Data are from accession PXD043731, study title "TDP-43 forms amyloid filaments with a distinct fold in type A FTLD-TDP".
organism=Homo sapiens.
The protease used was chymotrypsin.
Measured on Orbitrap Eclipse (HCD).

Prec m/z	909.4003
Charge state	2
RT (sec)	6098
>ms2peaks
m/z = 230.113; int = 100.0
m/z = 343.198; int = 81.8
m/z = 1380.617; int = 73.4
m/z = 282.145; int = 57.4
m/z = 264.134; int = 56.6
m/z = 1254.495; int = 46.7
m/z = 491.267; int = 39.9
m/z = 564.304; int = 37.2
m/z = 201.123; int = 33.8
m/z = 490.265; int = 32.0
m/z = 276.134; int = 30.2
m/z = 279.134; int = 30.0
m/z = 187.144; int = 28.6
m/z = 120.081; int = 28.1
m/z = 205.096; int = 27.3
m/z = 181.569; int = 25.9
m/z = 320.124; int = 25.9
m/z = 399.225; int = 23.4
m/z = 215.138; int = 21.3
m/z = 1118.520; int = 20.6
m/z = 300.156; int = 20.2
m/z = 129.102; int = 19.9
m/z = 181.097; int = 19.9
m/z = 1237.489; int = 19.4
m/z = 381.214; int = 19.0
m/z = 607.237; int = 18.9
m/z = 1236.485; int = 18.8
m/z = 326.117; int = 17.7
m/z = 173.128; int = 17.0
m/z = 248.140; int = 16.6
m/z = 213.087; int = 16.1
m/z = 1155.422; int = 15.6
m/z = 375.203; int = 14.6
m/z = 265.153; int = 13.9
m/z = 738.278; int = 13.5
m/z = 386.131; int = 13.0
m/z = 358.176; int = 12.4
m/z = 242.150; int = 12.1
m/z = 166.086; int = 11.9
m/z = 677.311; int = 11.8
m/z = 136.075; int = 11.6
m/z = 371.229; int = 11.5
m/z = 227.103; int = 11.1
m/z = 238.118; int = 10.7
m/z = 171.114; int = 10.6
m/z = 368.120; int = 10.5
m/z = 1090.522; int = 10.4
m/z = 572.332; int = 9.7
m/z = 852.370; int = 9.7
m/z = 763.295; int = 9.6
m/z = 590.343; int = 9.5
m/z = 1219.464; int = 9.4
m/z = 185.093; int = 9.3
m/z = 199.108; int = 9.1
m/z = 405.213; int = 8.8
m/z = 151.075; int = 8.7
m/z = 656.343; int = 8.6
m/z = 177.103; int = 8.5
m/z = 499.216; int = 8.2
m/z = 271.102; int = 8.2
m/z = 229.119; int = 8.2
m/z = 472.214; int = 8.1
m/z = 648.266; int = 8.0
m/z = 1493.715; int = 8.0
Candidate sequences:
1. GGSSDLMDYDNVPTTVF (fairly high, 90%)
Modifications: none; Chemical formula: C78H116N18O30S; Monoisotopic mass: 1816.7825 Da; Share of listed intensity explained: 18%; Backbone bonds with an ion: 6 of 16; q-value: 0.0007; Species: Homo sapiens; Measured neutral mass: 1816.786 Da; Order not fixed by the main ion series: G1-M7, Y9-N11, P13-T15
Peak annotations: b12 at 1254.495, y5 at 564.304, imm F at 120.081, b12-H2O M+1 at 1237.489, b12-H2O at 1236.485, b11 at 1155.422, y2 at 265.153, b5-H2O at 386.131, y1 at 166.086, imm Y at 136.075, b8 at 763.295, b6-H2O at 499.216, b4-H2O at 271.102, b7 at 648.266